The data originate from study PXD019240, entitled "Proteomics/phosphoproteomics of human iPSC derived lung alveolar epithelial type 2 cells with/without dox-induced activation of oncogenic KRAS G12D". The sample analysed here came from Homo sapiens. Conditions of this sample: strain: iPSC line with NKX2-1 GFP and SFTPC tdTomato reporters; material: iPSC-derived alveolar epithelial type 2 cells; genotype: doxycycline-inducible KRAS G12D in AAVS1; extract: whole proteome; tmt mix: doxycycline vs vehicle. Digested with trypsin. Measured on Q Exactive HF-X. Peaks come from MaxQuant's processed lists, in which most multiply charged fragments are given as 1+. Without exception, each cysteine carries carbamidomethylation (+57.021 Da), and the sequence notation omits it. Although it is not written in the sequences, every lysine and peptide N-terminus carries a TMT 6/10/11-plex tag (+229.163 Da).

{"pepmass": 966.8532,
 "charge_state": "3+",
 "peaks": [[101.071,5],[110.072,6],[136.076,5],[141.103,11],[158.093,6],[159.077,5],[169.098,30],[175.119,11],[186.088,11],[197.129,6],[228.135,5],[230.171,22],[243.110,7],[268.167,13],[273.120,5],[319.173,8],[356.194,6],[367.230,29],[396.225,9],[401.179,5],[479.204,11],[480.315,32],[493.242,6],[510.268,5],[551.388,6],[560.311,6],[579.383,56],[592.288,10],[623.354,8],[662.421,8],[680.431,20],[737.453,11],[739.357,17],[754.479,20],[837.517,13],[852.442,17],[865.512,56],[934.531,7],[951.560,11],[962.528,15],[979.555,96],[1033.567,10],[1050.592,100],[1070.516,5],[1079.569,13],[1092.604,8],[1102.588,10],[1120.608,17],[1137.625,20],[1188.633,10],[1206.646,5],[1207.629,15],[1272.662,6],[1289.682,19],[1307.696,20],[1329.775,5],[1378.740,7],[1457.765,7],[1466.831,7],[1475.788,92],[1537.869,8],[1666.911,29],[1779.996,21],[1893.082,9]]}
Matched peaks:
- 175.119: y1
- 319.173: y3
- 479.204: y4
- 592.288: y5
- 739.357: y6
- 852.442: y7
- 1079.569: y9
- 1207.629: y10
- 367.230: b1
- 480.315: b2
- 579.383: b3
- 680.431: b4
- 737.453: b5
- 865.512: b6
- 979.555: b7
- 1050.592: b8
- 1137.625: b9
- 158.093: y1-NH3
- 1289.682: y11-NH3
- 1457.765: y13-NH3
- 662.421: b4-H2O
- 962.528: b7-NH3
- 1033.567: b8-NH3
- 1120.608: b9-NH3
- 560.311: b9-H2O^2
- 1206.646: b10-H2O
- 1307.696: b11-H2O
- 551.388: a3
- 837.517: a6
- 951.560: a7
- 141.103: internal PA-CO
- 159.077: internal TG
- 169.098: internal PA
- 186.088: internal GQ
- 197.129: internal VP
- 228.135: internal VQ
- 243.110: internal QN
- 268.167: internal VPA
- 273.120: internal NAS
- 356.194: internal QNL
- 396.225: internal PAVQ
- 401.179: internal TGQN
- 510.268: internal PAVQN
- 623.354: internal PAVQNL
- 101.071: immonium Q
- 110.072: immonium H
- 230.171: cleaved tag
Putative peptide: HLVTGQNASSTVPAVQNLLFLCGSR
Est. probability: 99%
Formula: C123[13C]4H209N36[15N]O38S
Theoretical neutral mass: 2897.5385 Da
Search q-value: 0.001
Protein match: Glutamine amidotransferase-like class 1 domain-containing protein 1 (GATD1, Q8NB37)
Position in protein: 195-219
Precursor neutral mass: 2897.538 Da